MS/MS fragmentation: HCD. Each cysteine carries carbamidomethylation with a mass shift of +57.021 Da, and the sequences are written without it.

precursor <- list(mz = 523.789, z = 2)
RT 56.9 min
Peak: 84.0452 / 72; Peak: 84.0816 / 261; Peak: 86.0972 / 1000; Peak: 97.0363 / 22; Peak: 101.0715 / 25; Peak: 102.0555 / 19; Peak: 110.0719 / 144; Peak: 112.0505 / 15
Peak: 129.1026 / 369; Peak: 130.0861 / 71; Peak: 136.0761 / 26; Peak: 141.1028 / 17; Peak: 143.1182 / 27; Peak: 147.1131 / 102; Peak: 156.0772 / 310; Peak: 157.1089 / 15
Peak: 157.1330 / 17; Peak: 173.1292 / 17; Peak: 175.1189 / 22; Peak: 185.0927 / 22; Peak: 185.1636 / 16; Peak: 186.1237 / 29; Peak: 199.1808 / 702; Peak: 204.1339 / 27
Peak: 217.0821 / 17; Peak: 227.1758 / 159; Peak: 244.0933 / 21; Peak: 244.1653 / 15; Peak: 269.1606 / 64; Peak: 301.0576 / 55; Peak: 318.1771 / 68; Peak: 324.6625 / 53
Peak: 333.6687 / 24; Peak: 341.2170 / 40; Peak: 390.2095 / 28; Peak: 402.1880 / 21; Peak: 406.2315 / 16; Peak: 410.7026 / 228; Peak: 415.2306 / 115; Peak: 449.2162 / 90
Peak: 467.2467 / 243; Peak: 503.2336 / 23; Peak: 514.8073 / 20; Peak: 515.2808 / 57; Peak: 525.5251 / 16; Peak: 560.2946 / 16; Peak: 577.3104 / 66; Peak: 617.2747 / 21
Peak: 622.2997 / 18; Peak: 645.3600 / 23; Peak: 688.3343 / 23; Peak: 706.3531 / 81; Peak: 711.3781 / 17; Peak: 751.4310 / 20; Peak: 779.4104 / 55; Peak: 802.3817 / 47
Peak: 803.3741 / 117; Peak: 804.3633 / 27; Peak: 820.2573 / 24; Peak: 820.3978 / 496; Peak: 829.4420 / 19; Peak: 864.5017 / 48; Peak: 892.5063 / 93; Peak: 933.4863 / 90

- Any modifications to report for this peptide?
  No, there is none to report.

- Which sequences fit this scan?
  {"IINEKMNGK": "99%"}

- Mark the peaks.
  84.0452 immonium E-H2O, 84.0816 immonium K-NH3, 86.0972 immonium L/I, 102.0555 immonium E, 129.1026 y1-H2O, 130.0861 y1-NH3, 147.1131 y1, 186.1237 y2-H2O, 199.1808 a2, 204.1339 y2, 227.1758 b2, 244.0933 int NE, 318.1771 y3, 341.2170 b3, 402.1880 y7-NH3++, 410.7026 y7++, 449.2162 y4, 467.2467 y8++, 515.2808 prec-NH3++, 560.2946 y5-NH3, 577.3104 y5, 688.3343 y6-H2O, 706.3531 y6, 711.3781 b6-H2O, 802.3817 y7-H2O, 803.3741 y7-NH3, 820.3978 y7, 933.4863 y8

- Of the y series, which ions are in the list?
  y1, y2, y3, y4, y5, y6, y7 and y8.